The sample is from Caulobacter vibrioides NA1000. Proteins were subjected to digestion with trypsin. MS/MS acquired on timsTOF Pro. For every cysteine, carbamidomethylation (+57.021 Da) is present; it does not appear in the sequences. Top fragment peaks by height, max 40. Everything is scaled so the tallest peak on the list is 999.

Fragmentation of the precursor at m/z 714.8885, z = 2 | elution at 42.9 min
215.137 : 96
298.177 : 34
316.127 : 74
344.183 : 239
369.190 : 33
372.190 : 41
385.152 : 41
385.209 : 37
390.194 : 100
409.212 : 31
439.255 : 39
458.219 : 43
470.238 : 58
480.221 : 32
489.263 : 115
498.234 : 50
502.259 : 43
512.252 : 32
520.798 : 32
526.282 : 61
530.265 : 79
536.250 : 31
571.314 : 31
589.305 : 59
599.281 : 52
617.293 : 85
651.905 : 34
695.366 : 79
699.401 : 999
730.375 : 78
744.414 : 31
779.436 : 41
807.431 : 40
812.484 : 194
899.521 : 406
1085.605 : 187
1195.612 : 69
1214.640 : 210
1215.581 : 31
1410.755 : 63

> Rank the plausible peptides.
1. TIEWSLPLVENK (confidence 99%)

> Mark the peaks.
- y3, 390.19
- y4, 489.26
- y6, 699.40
- y7, 812.48
- y8, 899.52
- y9, 1085.61
- y10, 1214.64
- b2, 215.14
- b3, 344.18
- b4, 530.27
- b5, 617.29
- b6, 730.38
- y3-H2O, 372.19
- b4-H2O, 512.25
- b5-H2O, 599.28
- int SLP, 298.18
- int EW, 316.13
- int PLVE, 439.26

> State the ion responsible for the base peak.
m/z 699.401 is labelled y6, which refers to the last 6 residues (PLVENK), charge 1+.

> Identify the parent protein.
Membrane alanine aminopeptidase (CCNA_01202, A0A0H3C5Y0), residues 188 to 199.

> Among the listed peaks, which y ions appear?
y3, y4, y6, y7, y8, y9 and y10.